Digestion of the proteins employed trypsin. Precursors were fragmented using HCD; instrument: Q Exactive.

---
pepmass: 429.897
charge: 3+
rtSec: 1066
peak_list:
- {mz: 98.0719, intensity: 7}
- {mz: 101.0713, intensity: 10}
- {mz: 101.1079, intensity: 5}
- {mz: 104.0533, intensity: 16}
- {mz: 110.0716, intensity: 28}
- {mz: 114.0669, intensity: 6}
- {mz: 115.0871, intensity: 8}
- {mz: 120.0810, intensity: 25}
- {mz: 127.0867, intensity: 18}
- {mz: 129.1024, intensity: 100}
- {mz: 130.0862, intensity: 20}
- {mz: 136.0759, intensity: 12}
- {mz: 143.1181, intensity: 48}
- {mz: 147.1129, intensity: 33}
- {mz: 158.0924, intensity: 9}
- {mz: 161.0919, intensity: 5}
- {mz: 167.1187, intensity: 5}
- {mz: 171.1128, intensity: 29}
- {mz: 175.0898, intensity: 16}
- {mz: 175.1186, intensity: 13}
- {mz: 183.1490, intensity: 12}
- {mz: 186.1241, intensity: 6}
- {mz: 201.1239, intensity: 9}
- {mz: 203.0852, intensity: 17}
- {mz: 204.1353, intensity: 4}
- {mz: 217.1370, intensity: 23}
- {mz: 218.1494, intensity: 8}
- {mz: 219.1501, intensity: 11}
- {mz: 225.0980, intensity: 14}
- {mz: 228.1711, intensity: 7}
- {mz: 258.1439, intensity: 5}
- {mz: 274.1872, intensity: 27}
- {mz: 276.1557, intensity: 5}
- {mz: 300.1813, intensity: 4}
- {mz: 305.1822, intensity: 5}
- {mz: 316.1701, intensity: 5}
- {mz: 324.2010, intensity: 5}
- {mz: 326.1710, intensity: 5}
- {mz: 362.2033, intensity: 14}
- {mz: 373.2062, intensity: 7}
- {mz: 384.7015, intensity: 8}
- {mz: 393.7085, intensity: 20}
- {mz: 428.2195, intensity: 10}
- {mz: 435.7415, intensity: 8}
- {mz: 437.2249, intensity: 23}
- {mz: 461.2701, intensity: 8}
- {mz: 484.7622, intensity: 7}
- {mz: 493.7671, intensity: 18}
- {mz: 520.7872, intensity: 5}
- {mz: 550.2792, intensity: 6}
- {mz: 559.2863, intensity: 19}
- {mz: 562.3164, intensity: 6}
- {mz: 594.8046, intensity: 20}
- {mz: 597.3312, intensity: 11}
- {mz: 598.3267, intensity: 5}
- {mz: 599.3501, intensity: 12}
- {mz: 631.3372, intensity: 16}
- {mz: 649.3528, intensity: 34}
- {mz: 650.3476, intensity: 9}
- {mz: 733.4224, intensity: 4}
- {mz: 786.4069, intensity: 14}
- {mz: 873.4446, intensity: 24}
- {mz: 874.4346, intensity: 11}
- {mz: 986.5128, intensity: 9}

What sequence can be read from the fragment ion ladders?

The precursor, m/z 429.897 with charge state 3+, has neutral mass 1286.669 Da.

y ions read from the C-terminal end; the starting point is water plus a proton (19.018):
y1 147.1129: +128.0951 = K
y2 218.1494: +71.0365 = A
y3 305.1822: +87.0328 = S
y4 362.2033: +57.0211 = G
y5 461.2701: +99.0668 = V
y6 562.3164: +101.0463 = T
y7 649.3528: +87.0364 = S
y8 786.4069: +137.0541 = H
y9 873.4446: +87.0377 = S
End of the y ladder to MH+: 414.23 = unidentified residues

These steps get as far as (414.23 Da)SHSTVGSAK, leaving the gaps open.

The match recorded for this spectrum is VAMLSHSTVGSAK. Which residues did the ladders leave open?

414.23 Da is VAML, whose residues add up to 414.230.
Peptide mass: 1286.665 Da (calculated).

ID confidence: confident
Annotated peaks:
| m/z | ion |
|---|---|
| 101.1079 | imm. K |
| 104.0533 | imm. M |
| 110.0716 | imm. H |
| 129.1024 | y1-H2O |
| 130.0862 | y1-NH3 |
| 143.1181 | a2 |
| 147.1129 | y1 |
| 171.1128 | b2 |
| 175.0898 | internal AM-CO |
| 201.1239 | y2-NH3 |
| 203.0852 | internal AM |
| 218.1494 | y2 |
| 225.0980 | internal SH |
| 258.1439 | internal TVG |
| 305.1822 | y3 |
| 316.1701 | y7-H2O++ |
| 362.2033 | y4 |
| 384.7015 | y8-H2O++ |
| 393.7085 | y8++ |
| 428.2195 | y9-H2O++ |
| 437.2249 | y9++ |
| 461.2701 | y5 |
| 484.7622 | y10-H2O++ |
| 493.7671 | y10++ |
| 550.2792 | y11-H2O++ |
| 559.2863 | y11++ |
| 562.3164 | y6 |
| 594.8046 | y12++ |
| 631.3372 | y7-H2O |
| 649.3528 | y7 |
| 786.4069 | y8 |
| 873.4446 | y9 |